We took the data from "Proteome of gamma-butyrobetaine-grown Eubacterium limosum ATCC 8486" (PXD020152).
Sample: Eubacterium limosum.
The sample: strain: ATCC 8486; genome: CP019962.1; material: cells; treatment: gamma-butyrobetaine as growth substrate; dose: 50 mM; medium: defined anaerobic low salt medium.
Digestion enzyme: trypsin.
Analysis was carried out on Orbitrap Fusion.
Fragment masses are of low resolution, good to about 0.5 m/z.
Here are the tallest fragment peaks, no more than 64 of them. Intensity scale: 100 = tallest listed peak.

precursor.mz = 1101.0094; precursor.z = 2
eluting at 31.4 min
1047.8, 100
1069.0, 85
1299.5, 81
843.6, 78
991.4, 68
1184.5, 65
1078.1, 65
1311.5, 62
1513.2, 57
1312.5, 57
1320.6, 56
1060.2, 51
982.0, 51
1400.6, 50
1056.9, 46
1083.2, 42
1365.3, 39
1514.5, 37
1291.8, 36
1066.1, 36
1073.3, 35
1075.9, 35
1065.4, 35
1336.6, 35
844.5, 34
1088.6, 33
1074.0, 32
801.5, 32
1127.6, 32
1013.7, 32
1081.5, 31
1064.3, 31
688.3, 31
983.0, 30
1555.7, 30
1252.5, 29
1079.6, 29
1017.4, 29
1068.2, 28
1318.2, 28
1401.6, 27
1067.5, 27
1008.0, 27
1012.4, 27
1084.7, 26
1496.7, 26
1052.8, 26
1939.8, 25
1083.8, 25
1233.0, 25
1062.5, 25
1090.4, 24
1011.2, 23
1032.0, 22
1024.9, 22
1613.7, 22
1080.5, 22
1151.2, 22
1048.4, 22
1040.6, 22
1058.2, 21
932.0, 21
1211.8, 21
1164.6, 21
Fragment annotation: 1012.4 is y(9); 1127.6 is y(10) +D; 1184.5 is y(11) +G; 1299.5 is y(12) +D; 1400.6 is y(13) +T; 1065.4 is y(20)^2+; 688.3 is b(7); 801.5 is b(8) +L; 1336.6 is b(13); 1939.8 is b(19); 1496.7 is y(14)-NH3; 1401.6 is y(13) M+1
Candidate sequences:
1. AFGAEIVLTDGDM(ox)AM(ox)QGSIDK (0.90)
Mods: oxidation on M13 and oxidation on M15
Chemical formula: C92H149N23O35S2
Calculated monoisotopic mass: 2200.0028 Da
Error: +0.7 ppm
Intensity explained: 20%
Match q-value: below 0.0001
Precursor neutral mass: 2200.004 Da